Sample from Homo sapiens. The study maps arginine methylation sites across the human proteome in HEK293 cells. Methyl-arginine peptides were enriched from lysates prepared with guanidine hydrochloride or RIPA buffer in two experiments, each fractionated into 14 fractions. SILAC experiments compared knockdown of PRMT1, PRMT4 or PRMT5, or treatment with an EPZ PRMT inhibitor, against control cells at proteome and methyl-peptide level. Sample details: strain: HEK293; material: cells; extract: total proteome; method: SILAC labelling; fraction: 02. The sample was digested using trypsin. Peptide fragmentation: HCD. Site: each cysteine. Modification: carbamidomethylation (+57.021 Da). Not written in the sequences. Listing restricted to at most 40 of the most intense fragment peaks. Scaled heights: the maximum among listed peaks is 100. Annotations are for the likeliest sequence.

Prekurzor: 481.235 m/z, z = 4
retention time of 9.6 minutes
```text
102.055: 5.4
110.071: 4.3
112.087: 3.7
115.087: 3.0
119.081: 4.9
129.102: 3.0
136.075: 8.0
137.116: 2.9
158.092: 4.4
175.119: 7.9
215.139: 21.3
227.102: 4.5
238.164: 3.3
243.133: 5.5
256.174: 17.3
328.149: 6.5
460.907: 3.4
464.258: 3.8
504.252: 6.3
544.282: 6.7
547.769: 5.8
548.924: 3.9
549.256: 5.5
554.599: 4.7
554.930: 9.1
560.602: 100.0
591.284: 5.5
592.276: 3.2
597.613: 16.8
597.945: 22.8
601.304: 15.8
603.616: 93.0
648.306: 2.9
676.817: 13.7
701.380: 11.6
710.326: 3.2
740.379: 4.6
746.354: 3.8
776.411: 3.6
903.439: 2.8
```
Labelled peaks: y1 +R 175.119; y5 544.282; y6 +G 601.304; y9(2+) +SYR 504.252; y10(2+) +S 547.769; y11(2+) +S 591.284; y12(2+) +N 648.306; y13(2+) +G 676.817; y16(3+) +GNR 560.602; y17(3+) +E 603.616; b2 +LE 243.133; y1-17 158.092; y7-17 740.379; y8-17 903.439; y14-17(2+) 746.354; a2 215.139; imm E 102.055; imm R-17 112.087; imm Y 136.075
Call: LEGNRGNSSSYRGPGQSR (firm, 99%)
Modifications: none
Formula: C76H124N30O29
Monoisotopic mass: 1920.9150 Da
Intensity explained: 69%
Bond coverage: 10 of 17
From protein: YLP motif-containing protein 1 (YLPM1, P49750)